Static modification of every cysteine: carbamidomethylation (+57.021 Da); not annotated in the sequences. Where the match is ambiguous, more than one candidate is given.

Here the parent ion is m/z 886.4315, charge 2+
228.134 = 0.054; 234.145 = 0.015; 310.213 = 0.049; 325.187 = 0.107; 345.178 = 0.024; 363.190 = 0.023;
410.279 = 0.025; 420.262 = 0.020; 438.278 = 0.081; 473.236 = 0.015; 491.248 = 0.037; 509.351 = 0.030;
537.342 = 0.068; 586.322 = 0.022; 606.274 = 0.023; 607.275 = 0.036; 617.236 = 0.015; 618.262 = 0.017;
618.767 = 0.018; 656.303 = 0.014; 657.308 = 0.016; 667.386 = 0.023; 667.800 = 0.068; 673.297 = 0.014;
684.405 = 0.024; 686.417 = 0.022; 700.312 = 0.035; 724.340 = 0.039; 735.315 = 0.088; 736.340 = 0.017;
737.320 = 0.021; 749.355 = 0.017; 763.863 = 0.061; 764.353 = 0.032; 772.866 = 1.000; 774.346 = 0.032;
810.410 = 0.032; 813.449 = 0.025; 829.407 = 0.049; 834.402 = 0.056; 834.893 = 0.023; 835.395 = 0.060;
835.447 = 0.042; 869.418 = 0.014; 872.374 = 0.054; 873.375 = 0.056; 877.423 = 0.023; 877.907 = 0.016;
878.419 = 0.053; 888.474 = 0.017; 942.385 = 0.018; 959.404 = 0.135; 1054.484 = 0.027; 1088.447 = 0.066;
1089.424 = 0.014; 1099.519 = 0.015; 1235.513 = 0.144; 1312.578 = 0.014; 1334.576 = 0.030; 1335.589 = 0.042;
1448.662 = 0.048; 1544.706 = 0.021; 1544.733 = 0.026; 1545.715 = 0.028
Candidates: {"NLPLVFESHEDQESK": "99%"}
Mods: none
Formula: C77H118N20O28
Precursor mass error: +3.4 ppm
Backbone bonds with an ion: 13 of 14
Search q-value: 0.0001
Protein match: Translation initiation factor eIF-4E (B2ZF70)
Residues: 216-230
Measured neutral mass: 1770.848 Da
Annotation: b(2) 228.134, y(2) 234.145, int(PLV) 310.213, b(3) 325.187, y(3)-H2O 345.178, y(3) 363.190, a(4) 410.279, b(4)-H2O 420.262, b(4) 438.278, y(4)-H2O 473.236, y(4) 491.248, b(5) 537.342, int(PLVFE) 586.322, y(5) 606.274, y(10)^2+ 618.262, y(10)^2+ isotope 618.767, b(6)-NH3 667.386, y(11)^2+ 667.800, b(6) 684.405, y(12)^2+ 724.340, y(6) 735.315, y(13)-H2O^2+ 763.863, y(13)-NH3^2+ 764.353, y(13)^2+ 772.866, b(7) 813.449, y(14)^2+ 829.407, y(7) 872.374, y(7) isotope 873.375, parent-H2O^2+ 877.423, parent-NH3^2+ 877.907, y(8)-NH3 942.385, y(8) 959.404, y(9) 1088.447, y(10) 1235.513, y(11) 1334.576, y(11) isotope 1335.589, y(13) 1544.733

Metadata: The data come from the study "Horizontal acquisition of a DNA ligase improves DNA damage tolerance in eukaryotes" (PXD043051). Material from Adineta vaga was analysed. Recorded for this sample: material: whole animal soluble protein extract. The peptides result from digestion with trypsin. Measurements were performed with timsTOF Pro as the instrument.